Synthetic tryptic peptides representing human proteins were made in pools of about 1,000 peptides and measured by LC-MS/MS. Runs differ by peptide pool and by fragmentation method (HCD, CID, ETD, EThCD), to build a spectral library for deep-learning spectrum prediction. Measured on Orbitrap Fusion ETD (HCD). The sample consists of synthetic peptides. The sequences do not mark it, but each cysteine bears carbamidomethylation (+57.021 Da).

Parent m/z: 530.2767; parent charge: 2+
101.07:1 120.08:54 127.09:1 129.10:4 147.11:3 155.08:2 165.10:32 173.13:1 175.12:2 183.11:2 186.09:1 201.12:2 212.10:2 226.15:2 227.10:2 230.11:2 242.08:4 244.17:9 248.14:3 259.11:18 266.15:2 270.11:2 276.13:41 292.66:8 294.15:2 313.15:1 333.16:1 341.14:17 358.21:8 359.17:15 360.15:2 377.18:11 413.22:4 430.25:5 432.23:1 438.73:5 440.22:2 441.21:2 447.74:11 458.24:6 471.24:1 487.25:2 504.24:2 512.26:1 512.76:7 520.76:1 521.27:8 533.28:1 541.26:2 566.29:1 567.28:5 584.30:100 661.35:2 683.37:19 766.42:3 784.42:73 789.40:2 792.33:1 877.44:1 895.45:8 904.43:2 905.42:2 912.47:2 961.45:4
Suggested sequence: FQTVPENPK - very strong, 99%
Precursor error: -0.8 ppm
Explained intensity: 80%
Residues whose order the peaks leave open: none
Assigned peaks:
101.07,imm(Q)
120.08,imm(F)
129.10,y1-H2O
147.11,y1
173.13,int. TV-CO
183.11,int. TV-H2O
201.12,int. TV
212.10,int. NP
226.15,y2-H2O
227.10,int. PE
230.11,int. QT
244.17,y2
248.14,a2
259.11,b2-NH3
276.13,b2
292.66,y5++
341.14,int. PEN
358.21,y3
359.17,b3-H2O
360.15,b3-NH3
377.18,b3
440.22,int. VPEN
447.74,y8-H2O++
458.24,b4-H2O
487.25,y4
521.27,p-H2O++
566.29,y5-H2O
567.28,y5-NH3
584.30,y5
683.37,y6
784.42,y7
912.47,y8